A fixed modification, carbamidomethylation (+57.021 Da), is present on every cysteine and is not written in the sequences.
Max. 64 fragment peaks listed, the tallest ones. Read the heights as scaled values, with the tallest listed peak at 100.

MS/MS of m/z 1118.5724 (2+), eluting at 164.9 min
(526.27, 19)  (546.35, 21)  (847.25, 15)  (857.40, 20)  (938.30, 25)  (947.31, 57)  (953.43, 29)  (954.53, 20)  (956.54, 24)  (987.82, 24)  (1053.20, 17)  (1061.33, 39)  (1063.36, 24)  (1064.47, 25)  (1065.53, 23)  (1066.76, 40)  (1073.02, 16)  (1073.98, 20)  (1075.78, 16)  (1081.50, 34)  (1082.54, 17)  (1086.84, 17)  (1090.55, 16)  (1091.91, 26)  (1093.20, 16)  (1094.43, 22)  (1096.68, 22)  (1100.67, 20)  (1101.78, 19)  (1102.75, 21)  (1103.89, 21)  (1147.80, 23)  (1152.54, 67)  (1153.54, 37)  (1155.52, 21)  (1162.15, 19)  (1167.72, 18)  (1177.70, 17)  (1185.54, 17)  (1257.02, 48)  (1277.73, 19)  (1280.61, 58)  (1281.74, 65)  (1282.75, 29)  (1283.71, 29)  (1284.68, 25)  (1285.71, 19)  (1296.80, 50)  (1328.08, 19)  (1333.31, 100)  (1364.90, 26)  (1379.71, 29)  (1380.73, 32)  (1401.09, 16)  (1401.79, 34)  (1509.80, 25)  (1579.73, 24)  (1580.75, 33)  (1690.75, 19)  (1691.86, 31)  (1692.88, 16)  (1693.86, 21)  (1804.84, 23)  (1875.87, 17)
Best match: DLDSIIAEVKAQYEDIAQKS (almost certain)
Modifications: none
Theoretical neutral mass: 2235.1271 Da
Mass error: +1.4 ppm
Explained intensity: 36%
Cleavages seen: 10 of 19
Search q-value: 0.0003
Protein match: Keratin, type II cytoskeletal 1 (KRT1, P04264)
Species: Homo sapiens
Neutral mass: 2235.130 Da
Specificity: one end was not made by the enzyme
Order not fixed by the main ion series: L2-D3, S4-I5, A7-E8, Y13-D15, I16-S20
Fragment assignments:
y10 1152.54
y11 1280.61
y17(2+) 947.31
y19(2+) 1061.33
y10 iso1 1153.54
y9 1081.50
y8 953.43
b12 1283.71
y12 1379.71
b12 iso1 1284.68
y9-NH3 1064.47
b9 956.54
y14 1579.73
b11 1155.52
y5 546.35
b8 857.40
y8 iso1 954.53
b5-H2O 526.27
b15 1690.75
y9 iso1 1082.54
y15 1692.88

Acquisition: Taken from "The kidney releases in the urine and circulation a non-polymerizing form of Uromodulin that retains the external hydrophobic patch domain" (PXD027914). Sample origin: Homo sapiens. Conditions of this sample: method: Orbitrap Fusion Lumos, chymotrypsin digest, CID. The protease here was chymotrypsin. Fragmentation used: CID. Fragment m/z values are accurate only to about 0.5.